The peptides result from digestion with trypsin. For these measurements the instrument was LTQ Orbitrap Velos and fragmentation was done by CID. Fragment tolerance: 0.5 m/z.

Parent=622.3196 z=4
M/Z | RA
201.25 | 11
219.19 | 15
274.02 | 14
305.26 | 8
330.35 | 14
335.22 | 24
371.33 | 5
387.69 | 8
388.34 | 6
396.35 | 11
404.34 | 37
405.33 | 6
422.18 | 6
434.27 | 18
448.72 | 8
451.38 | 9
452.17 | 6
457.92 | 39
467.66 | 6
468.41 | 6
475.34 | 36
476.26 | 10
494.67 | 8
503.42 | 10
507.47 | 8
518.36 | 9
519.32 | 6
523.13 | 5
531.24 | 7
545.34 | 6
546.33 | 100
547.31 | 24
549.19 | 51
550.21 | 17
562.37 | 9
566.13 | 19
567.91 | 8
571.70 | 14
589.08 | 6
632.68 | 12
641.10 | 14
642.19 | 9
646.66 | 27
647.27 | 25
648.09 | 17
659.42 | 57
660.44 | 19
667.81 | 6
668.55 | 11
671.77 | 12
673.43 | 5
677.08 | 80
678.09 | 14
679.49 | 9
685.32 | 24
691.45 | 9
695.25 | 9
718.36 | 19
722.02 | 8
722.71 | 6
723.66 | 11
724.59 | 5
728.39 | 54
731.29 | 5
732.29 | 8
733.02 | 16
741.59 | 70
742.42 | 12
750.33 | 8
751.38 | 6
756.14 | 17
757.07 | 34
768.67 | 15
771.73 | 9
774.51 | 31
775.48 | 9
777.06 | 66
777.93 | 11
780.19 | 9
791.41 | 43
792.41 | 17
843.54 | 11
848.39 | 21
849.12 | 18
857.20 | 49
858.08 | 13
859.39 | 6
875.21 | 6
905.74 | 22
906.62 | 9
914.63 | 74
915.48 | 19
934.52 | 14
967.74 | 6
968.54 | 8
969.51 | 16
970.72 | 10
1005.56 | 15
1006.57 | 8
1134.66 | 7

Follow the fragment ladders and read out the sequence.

Taking the precursor at m/z 622.3196 with its charge of 4+, we get a neutral mass of 2485.249 Da.

y ladder as read from the C-terminus, with water plus a proton (19.018) as the base:
y2 335.22: +316.20 = possibly C(+57.02) + R
y3 434.27: +99.05 = V
y4 549.19: +114.92 = D
y6 791.41: +242.22 = possibly E + L/I, or N + Q
From: last y ion; to: whole peptide (MH+); difference: 1694.85 = a stretch that the mass alone does not identify

The b series is read from the N-terminus and starts from a proton (1.007):
b1 404.34: +403.33 = V with the terminal +304.21
b2 475.34: +71.00 = A
b3 546.33: +70.99 = A
b4 659.42: +113.09 = L/I
b5 774.51: +115.09 = D
b6 934.52: +160.01 = C(+57.02)
b7 1005.56: +71.04 = A
b8 1134.66: +129.10 = E

The complement of y 791.41 lies 561.19 from b 1134.66: possibly E + K(+304.21)

Putting the steps together: (+304.21)-VAALDC(+57.02)AE<gap 561.19><gap 242.22>DV<gap 316.20>. This is not a full sequence. Each L may be isoleucine.

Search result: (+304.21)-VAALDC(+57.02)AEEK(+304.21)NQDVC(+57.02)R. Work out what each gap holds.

EK(+304.21) accounts for the 561.19 gap (calc. 561.343).
NQ accounts for the 242.22 gap (calc. 242.102).
C(+57.02)R accounts for the 316.20 gap (calc. 316.132).
Total: 2485.251 Da calculated, 2485.249 Da from the precursor.

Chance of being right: 99%
Fragment matches: y2 +C(+57.02)R = 335.22, y3 +V = 434.27, y4 +D = 549.19, y6 +NQ = 791.41, y6++ = 396.35, y8++ +EK(+304.21) = 677.08, y9++ +E = 741.59, y10++ +A = 777.06, y11++ +C(+57.02) = 857.20, y12++ +D = 914.63, b1 +(+304.21)-V = 404.34, b2 +A = 475.34, b3 +A = 546.33, b4 +L = 659.42, b5 +D = 774.51, b6 +C(+57.02) = 934.52, b7 +A = 1005.56, b8 +E = 1134.66, b8++ = 567.91, b11++ +EK(+304.21)N = 905.74, b12++ +Q = 969.51, y4-H2O = 531.24, a3 or y10+++ = 518.36, b1 isotope = 405.33, b2 isotope = 476.26, b3 isotope = 547.31, y4 isotope = 550.21, b4 isotope = 660.44, b5 isotope = 775.48, y6 isotope = 792.41